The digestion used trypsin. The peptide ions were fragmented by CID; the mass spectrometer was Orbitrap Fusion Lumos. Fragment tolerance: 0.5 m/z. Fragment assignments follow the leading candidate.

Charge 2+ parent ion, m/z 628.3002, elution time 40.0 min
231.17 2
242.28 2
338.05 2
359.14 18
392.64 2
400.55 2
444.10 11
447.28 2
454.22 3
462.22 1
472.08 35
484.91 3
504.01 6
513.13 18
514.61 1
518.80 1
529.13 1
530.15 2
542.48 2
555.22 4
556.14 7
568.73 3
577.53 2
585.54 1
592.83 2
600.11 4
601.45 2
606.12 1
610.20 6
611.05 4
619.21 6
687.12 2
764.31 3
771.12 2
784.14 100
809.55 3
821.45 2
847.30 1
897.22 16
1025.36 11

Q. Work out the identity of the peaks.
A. [(338.05, "y2"), (359.14, "b3"), (392.64, "y6 2+"), (444.10, "a4"), (454.22, "b4-H2O"), (472.08, "b4"), (484.91, "y3"), (513.13, "y8 2+"), (568.73, "y9-H2O 2+"), (600.11, "y4"), (619.21, "precursor-H2O 2+"), (771.12, "b7"), (784.14, "y6"), (897.22, "y7"), (1025.36, "y8")]

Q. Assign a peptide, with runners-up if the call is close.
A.
1. TEQIPSDFYR (0.99)